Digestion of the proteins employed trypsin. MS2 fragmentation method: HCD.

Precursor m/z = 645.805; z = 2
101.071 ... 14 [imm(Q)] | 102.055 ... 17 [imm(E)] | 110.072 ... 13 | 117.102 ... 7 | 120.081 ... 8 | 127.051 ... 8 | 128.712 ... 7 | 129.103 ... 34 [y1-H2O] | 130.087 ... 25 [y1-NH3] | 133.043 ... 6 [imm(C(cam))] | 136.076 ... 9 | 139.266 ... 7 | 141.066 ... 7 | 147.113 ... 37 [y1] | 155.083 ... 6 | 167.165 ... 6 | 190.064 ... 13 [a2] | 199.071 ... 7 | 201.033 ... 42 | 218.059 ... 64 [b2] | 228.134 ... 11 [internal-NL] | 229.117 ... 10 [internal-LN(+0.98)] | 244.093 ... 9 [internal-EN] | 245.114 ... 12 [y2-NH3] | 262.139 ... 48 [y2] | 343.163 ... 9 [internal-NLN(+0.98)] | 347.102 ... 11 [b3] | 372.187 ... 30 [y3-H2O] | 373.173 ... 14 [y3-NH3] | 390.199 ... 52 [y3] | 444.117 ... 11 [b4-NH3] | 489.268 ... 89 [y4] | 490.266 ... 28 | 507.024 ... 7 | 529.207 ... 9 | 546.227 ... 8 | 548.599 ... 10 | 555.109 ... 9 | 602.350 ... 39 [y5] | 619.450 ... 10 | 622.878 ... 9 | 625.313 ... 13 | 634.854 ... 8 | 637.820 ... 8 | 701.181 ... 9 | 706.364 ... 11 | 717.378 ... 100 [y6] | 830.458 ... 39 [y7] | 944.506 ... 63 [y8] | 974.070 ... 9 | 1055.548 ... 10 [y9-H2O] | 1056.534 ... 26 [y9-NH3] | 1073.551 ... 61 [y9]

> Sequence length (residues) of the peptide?
11 residues long.

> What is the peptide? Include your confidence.
GC(+57.02)ENLN(+0.98)IVQDK
Probability: 0.99
Close rivals: none

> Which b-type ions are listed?
b2 and b3.

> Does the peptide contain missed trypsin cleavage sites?
None present.